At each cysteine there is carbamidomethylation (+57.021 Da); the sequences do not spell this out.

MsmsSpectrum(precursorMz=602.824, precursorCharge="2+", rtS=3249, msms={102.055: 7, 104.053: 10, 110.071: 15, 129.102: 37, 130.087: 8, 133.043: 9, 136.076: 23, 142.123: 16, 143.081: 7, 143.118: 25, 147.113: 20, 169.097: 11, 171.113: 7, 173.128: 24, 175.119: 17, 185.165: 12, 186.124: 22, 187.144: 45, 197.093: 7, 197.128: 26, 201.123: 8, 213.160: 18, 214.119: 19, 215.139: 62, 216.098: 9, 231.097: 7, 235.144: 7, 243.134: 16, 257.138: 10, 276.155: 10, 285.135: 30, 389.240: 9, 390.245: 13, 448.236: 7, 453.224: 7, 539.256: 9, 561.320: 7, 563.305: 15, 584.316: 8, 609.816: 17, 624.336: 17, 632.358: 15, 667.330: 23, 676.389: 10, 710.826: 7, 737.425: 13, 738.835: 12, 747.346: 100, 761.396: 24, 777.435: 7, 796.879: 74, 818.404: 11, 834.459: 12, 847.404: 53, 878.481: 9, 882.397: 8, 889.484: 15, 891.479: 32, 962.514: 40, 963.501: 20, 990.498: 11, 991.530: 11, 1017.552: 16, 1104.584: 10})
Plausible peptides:
- ELAGGTISSEIK (confident)
Modified residues: none
Formula: C51H89N13O20
Explained intensity: 25%
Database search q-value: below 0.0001
Stretches of unproven order: E1-L2, E10-I11
Labelled peaks: 147.113 -> y1 +K; 389.240 -> y3 +EI; 563.305 -> y5 +SS; 676.389 -> y6 +I; 777.435 -> y7 +T; 834.459 -> y8 +G; 891.479 -> y9 +G; 962.514 -> y10 +A; 243.134 -> b2 +EL; 129.102 -> y1-H2O; 130.087 -> y1-NH3; 624.336 -> b7-H2O; 102.055 -> a1; 215.139 -> a2; 216.098 -> int. GGT
Likely interfering peptide: LTVCDNSGAKEALCIR [z=3] - 175.119 -> y1; 448.236 -> y3; 561.320 -> y4; 632.358 -> y5; 761.396 -> y6; 1017.552 -> y9; 1104.584 -> y10

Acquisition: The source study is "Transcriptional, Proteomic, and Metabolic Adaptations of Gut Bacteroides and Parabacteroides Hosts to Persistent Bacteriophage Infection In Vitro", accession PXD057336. The peptides come from proteins digested with trypsin. Tandem mass spectra were obtained on Orbitrap Exploris 480 by means of HCD fragmentation.